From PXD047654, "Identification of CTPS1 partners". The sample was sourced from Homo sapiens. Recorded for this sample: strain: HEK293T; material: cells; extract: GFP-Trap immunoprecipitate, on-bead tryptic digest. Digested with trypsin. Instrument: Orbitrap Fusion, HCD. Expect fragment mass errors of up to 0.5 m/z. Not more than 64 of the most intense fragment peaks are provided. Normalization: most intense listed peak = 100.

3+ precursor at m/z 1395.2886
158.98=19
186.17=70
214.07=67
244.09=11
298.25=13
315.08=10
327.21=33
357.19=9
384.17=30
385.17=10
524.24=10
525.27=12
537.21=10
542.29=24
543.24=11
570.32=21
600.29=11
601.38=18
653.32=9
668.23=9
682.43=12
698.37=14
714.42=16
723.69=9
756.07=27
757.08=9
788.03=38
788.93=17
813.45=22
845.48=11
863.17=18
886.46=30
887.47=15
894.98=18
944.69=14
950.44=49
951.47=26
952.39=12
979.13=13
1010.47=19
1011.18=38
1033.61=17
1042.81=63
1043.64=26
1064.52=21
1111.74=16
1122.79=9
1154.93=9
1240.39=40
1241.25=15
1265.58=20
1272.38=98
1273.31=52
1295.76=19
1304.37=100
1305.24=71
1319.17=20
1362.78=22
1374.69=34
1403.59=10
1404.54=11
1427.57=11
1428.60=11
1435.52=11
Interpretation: NVLGWQDANSTEFDPTTSHPVVVDM(+15.99)PEHNPGQMGGTM(+15.99)R, probability 0.80; else NVLGWQDANSTEFDPTTSHPVVVDM(+15.99)PEHNPGQM(+15.99)GGTMR, probability 0.20
Too few site-determining ions to place the modification firmly.
Precursor neutral mass: 4182.844 Da
Ions assigned under the best match:
imm W 158.98
a2 186.17
b2 214.07
b3 327.21
b4 384.17
b4 13C 385.17
y5 537.21
a5 542.29
b5 570.32
y11++ 601.38
y6 668.23
b6 698.37
y13++ 714.42
y14++ 788.03
b7 813.45
y15++ 845.48
y16++ 894.98
y17++ 944.69
y9 950.44
y9 13C 951.47
y19-H2O++ 1033.61
y19++ 1042.81
y10 1064.52
y21++ 1154.93
y24++ 1304.37
y13 1427.57
y13 13C 1428.60
y26++ 1435.52